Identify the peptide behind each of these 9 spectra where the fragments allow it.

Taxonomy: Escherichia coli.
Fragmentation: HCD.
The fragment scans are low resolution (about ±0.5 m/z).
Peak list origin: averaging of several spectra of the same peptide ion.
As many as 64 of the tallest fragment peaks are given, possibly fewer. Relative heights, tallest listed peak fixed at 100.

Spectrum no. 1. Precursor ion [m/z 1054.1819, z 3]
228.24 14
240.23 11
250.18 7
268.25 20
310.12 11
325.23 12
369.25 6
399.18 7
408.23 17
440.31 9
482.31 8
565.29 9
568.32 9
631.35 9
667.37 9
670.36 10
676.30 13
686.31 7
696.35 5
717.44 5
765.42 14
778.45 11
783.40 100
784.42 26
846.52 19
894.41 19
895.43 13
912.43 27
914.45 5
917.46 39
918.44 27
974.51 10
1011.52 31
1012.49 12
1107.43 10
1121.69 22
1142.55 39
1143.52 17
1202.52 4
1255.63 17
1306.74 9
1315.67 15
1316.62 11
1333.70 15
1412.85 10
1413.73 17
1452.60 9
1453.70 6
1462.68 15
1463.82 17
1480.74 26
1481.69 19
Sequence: LIDYGFHAPTMSFPVAGTL(+6)MVEPTESESK, probability 90%
Modifications: a heavy SILAC label on L19
Bond coverage: 6 of 28
Residues the ladder does not order: L1-H7, P9-S12, P14-A16, G17-T18, L19-K29
Peak labels: b12 2+ at 667.37 | y15-H2O 2+ at 783.40 | b7 at 846.52 | y17 2+ at 914.45 | b8 at 917.46 | b8 M+1 at 918.44 | y11 at 1255.63 | b12-H2O at 1315.67 | b12-H2O M+1 at 1316.62 | b12 at 1333.70 | y13 at 1413.73 | b13-H2O at 1462.68 | b13-H2O M+1 at 1463.82 | b13 at 1480.74 | b13 M+1 at 1481.69

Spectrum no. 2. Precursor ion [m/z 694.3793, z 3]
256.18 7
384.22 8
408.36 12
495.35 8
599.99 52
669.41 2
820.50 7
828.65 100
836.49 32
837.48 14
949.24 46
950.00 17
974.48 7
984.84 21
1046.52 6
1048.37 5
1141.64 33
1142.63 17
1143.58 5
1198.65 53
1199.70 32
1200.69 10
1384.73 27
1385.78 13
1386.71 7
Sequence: IAAGIASLWGPAHGGANEAAL(+6)K, probability 90%
Modifications: a heavy SILAC label on L21
Bond coverage: 9 of 21
Residues the ladder does not order: G4-I5, A6-L8, P11-H13, G14-E18, A19-K22
Peak labels: b3 at 256.18 | y4 at 408.36 | y13 2+ at 599.99 | a8 at 669.41 | y17 2+ at 828.65 | y9 at 836.49 | y20 2+ at 949.24 | y21 2+ at 984.84 | y12 at 1141.64 | y12 M+1 at 1142.63 | y13 at 1198.65 | y13 M+1 at 1199.70 | y14 at 1384.73 | y14 M+1 at 1385.78

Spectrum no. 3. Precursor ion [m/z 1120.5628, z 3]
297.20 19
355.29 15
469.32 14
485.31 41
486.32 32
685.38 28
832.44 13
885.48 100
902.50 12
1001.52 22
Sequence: EVN(deam)GLPLAYL(+6)DSAASAQKPSQVIDAEAEFYR, probability 60%; else another sequence or form, probability 40%
Peak labels: y3 at 485.31 | y5 at 685.38 | y7 at 885.48 | b20-H2O 2+ at 1001.52

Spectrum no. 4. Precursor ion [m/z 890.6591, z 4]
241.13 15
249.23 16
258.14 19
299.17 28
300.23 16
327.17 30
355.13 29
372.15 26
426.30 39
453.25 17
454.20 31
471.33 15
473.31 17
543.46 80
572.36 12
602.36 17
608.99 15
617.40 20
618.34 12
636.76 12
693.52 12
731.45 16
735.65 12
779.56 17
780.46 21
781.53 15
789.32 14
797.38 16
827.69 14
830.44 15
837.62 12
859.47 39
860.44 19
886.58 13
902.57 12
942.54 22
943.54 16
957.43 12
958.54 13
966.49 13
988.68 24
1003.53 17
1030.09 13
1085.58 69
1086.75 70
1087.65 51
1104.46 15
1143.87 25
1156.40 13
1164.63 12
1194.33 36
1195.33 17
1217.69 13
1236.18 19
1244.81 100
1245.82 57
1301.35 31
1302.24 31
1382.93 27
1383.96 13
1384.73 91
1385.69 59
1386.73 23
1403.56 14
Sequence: Q(pyro)ENVYYYITTLNENYHM(ox)PAMPEGAEEGIRK, probability 85%; else another sequence or form, probability 15%
Modifications: cyclisation to pyroglutamate on Q1 and oxidation on M17
Bond coverage: 13 of 29
Residues the ladder does not order: Q1-E2, Y7-M17, P18-A19, G23-A24, G27-K30
Peak labels: b2 at 241.13 | a3 at 327.17 | b3 at 355.13 | b4 at 454.20 | y4 at 473.31 | y10 2+ at 543.46 | y5 at 602.36 | y11 2+ at 608.99 | b5 at 617.40 | y6 at 731.45 | b6 at 780.46 | y8 at 859.47 | y8 M+1 at 860.44 | y9 at 988.68 | y10 at 1085.58 | y13 at 1384.73 | y13 M+1 at 1385.69

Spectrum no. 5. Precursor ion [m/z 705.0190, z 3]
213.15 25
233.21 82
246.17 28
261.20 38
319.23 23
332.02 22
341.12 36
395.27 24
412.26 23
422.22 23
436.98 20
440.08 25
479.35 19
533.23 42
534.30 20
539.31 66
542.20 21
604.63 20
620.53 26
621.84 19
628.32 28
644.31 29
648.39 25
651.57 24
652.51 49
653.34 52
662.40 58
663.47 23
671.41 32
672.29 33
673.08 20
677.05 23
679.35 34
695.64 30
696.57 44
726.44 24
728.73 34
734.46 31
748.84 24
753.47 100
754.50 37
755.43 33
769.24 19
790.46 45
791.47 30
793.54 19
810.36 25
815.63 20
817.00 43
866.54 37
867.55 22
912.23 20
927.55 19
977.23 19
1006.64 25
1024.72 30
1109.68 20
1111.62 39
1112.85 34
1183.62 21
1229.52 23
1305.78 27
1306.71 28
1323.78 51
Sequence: M(ox)ISGQEQPDSGTITL(+6)GETVK, probability 99%
Modifications: oxidation on M1 and a heavy SILAC label on L15
Bond coverage: 9 of 19
Residues the ladder does not order: M1-I2, S3-E6, P8-D9, G11-T12, L15-T18, V19-K20
Peak labels: a2 at 233.21 | y2 at 246.17 | b2 at 261.20 | y5 or b5 at 533.23 | b6-H2O at 644.31 | y6 at 652.51 | b6 or y13 2+ at 662.40 | y14 2+ at 726.44 | y7 at 753.47 | y7 M+1 at 754.50 | b7 at 790.46 | b7 M+1 at 791.47 | y8 at 866.54 | y8 M+1 at 867.55 | y10 at 1024.72 | y11 at 1111.62 | b12-H2O at 1229.52 | y13-NH3 at 1306.71 | y13 at 1323.78

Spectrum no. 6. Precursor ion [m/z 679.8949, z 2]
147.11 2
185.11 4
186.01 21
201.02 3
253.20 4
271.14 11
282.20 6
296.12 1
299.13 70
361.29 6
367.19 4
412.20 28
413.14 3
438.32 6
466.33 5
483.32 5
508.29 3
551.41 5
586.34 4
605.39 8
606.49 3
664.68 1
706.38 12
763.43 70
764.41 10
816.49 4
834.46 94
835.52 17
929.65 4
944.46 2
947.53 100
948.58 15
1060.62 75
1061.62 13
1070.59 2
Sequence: NALLLAGTIMSVR, probability 99%
Modifications: none
Bond coverage: 8 of 12
Residues the ladder does not order: N1-A2, I9-M10, S11-R13
Peak labels: b2 at 186.01 | a3 at 271.14 | b3-NH3 at 282.20 | b3 at 299.13 | y3 at 361.29 | b4 at 412.20 | b4 M+1 at 413.14 | b5-NH3 at 508.29 | y5 at 605.39 | y5 M+1 at 606.49 | y6 at 706.38 | y7 at 763.43 | y7 M+1 at 764.41 | y8-H2O at 816.49 | y8 at 834.46 | y8 M+1 at 835.52 | y9-H2O at 929.65 | y9 at 947.53 | y9 M+1 at 948.58 | y10 at 1060.62 | y10 M+1 at 1061.62

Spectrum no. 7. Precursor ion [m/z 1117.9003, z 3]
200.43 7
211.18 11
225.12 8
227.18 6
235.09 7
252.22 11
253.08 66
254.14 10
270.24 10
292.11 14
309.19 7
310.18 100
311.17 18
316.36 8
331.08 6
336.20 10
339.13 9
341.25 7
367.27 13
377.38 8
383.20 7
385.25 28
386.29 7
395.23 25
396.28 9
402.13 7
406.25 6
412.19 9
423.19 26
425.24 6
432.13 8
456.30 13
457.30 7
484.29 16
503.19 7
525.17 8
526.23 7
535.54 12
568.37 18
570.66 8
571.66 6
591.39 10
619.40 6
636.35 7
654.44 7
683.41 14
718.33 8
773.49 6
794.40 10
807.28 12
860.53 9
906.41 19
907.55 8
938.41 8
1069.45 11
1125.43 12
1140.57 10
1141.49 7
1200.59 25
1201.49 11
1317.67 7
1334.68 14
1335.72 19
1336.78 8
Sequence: DHGLPATDVYAMAQVEGAGKPL(+6)SNL(+6)QNGQMVK, probability 90%
Modifications: a heavy SILAC label on L22 and a heavy SILAC label on L25
Bond coverage: 10 of 31
Residues the ladder does not order: D1-H2, P5-A6, T7-D8, A13-Q26, N27-K32
Peak labels: a2 at 225.12 | b2-H2O at 235.09 | b2 at 253.08 | b3-H2O at 292.11 | b3 at 310.18 | y6 2+ at 339.13 | a4 or b8-H2O 2+ at 395.23 | b4 at 423.19 | b10 2+ at 535.54 | b11 2+ at 570.66 | b6 at 591.39 | b12 2+ at 636.35 | b8 at 807.28 | b9 at 906.41 | b9 M+1 at 907.55 | b10 at 1069.45 | b11 at 1140.57 | b11 M+1 at 1141.49

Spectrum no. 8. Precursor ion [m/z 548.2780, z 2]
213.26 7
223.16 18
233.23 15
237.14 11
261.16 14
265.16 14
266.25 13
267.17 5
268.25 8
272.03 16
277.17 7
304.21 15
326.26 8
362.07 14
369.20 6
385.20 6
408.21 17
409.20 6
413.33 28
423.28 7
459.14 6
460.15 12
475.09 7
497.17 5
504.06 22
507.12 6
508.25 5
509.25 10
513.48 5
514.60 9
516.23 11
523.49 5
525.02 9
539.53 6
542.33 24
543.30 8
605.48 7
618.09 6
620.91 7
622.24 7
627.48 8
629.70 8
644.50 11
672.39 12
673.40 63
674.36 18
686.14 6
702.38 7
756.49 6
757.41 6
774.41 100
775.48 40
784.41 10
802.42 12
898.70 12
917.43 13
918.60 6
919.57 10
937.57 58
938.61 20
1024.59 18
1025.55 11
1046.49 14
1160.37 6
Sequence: ASYTMEFL(+6)K, probability 99%
Modifications: a heavy SILAC label on L8
Bond coverage: 7 of 8
Residues the ladder does not order: L8-K9
Peak labels: y2 at 266.25 | b3-H2O at 304.21 | y3 at 413.33 | b4 at 423.28 | precursor-H2O 2+ at 539.53 | y4 at 542.33 | y4 M+1 at 543.30 | y5 at 673.40 | y5 M+1 at 674.36 | y6-H2O at 756.49 | y6-NH3 at 757.41 | y6 at 774.41 | y6 M+1 at 775.48 | a7 at 802.42 | y7-H2O at 919.57 | y7 at 937.57 | y7 M+1 at 938.61 | y8 at 1024.59 | y8 M+1 at 1025.55

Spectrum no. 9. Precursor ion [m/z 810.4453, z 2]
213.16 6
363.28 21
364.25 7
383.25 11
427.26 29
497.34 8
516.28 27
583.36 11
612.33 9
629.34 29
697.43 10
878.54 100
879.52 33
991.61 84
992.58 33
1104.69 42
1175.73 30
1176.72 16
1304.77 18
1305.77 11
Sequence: ESVEAILGETLDL(+6)PK, probability 90%
Modifications: a heavy SILAC label on L13
Bond coverage: 6 of 14
Residues the ladder does not order: E1-V3, G8-D12, L13-K15
Peak labels: y3 at 363.28 | y3 M+1 at 364.25 | b4-H2O at 427.26 | b5 at 516.28 | b6-NH3 at 612.33 | b6 at 629.34 | y8 at 878.54 | y8 M+1 at 879.52 | y9 at 991.61 | y9 M+1 at 992.58 | y10 at 1104.69 | y11 at 1175.73 | y11 M+1 at 1176.72 | y12 at 1304.77 | y12 M+1 at 1305.77